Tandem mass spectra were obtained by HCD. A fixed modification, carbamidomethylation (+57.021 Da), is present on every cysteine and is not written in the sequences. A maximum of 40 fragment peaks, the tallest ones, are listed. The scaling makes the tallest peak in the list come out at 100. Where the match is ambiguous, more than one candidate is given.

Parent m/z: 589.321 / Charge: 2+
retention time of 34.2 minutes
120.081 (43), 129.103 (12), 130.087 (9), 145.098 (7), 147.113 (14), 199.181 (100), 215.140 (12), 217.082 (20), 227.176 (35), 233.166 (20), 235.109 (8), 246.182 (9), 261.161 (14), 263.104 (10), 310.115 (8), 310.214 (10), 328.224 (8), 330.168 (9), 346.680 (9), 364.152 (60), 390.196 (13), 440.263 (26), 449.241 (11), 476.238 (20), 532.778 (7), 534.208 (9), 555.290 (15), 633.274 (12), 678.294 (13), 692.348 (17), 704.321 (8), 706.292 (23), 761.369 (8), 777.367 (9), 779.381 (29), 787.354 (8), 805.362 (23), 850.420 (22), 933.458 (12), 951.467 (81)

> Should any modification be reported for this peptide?
No modifications to list.

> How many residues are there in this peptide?
Peptide length = 11 residues.

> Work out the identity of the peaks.
ion	m/z
y1	147.113
y2	246.182
y4	440.263
y5	555.290
y6	692.348
y6^2	346.680
y7	779.381
y7^2	390.196
y8	850.420
y9	951.467
y9^2	476.238
y10^2	532.778
b2	227.176
b3	328.224
y1-18	129.103
y1-17	130.087
y7-18	761.369
y9-18	933.458
b3-18	310.214
a2	199.181
internal IT	215.140
internal HDG	310.115

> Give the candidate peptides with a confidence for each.
IITASHDGHVK [confident]

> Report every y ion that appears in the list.
y1, y2, y4, y5, y6, y7, y8, y9 and y10.